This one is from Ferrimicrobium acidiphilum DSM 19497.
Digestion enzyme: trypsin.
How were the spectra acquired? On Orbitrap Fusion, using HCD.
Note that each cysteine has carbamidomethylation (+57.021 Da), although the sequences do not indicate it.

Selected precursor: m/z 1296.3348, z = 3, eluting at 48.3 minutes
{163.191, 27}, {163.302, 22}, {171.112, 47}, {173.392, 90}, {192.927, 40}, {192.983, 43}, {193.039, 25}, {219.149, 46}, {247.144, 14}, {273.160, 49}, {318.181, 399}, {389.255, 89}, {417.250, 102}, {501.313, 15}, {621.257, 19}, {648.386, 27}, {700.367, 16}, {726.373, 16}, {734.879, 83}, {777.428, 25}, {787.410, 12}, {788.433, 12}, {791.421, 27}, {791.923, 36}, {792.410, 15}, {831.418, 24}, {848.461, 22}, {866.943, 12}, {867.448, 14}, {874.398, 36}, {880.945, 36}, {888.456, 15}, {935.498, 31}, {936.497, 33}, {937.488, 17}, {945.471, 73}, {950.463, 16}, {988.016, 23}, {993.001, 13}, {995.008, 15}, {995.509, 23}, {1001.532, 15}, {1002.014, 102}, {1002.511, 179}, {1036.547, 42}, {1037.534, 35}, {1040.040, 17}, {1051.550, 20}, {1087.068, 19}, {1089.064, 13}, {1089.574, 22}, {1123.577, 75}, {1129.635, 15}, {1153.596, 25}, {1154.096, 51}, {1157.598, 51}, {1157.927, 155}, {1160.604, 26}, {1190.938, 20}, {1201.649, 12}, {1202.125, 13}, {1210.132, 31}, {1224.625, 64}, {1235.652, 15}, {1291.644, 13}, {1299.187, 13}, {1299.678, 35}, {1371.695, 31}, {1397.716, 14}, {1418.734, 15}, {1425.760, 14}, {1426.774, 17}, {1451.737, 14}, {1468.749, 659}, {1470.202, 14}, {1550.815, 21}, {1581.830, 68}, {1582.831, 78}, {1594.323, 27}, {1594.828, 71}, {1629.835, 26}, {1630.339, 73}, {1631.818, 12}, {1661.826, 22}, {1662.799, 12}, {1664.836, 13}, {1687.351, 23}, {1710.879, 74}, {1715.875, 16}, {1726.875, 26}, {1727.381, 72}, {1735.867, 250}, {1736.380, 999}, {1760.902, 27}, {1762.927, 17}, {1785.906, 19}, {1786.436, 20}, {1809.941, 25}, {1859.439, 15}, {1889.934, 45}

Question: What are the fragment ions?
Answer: y4 at 501.31 | y5 +F at 648.39 | y6 +E at 777.43 | y7 +A at 848.46 | y8 +S at 935.50 | y9 +T at 1036.55 | y10 +S at 1123.58 | y11 +T at 1224.63 | y12 +F at 1371.70 | y13 +P at 1468.75 | y13++ at 734.88 | y14 +L at 1581.83 | y14++ at 791.42 | y15 +E at 1710.88 | y16 +V at 1809.94 | y23++ at 1299.19 | y26++ +GPV at 1425.76 | y28++ +YS at 1550.82 | y29++ +S at 1594.32 | y30++ +A at 1629.84 | y31++ +N(+0.98) at 1687.35 | y32++ +P at 1735.87 | b2 +AV at 171.11 | b3 +F at 318.18 | b4 +V at 417.25 | b7 +PN(+0.98)A at 700.37 | b8 +S at 787.41 | b9 +Y at 950.46 | b14 at 1418.73 | b21++ at 1089.06 | b22++ +E at 1153.60 | b23++ +L at 1210.13 | y13-NH3 at 1451.74 | y13-NH3++ at 726.37 | y32-H2O++ at 1726.88 | y32-NH3++ at 1727.38 | b18-NH3 at 1785.91 | a4 at 389.26 | int. VF-CO at 219.15 | int. VF at 247.14 | int. PN(+0.98)ASYS at 621.26 | y14++ M+1 at 791.92 | y8 M+1 at 936.50 | b21++ M+1 at 1089.57 | b22++ M+1 at 1154.10 | y23++ M+1 at 1299.68 | y14 M+1 at 1582.83 | y29++ M+1 at 1594.83 | y30++ M+1 at 1630.34 | y32++ M+1 at 1736.38

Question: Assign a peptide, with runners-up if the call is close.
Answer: AVFVPN(+0.98)ASYSGPVKPSLSQFVELPFTSTSAEFNVLR - probable, 95%

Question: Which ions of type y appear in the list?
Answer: y4, y5, y6, y7, y8, y9, y10, y11, y12, y13, y14, y15, y16, y23, y26, y28, y29, y30, y31 and y32.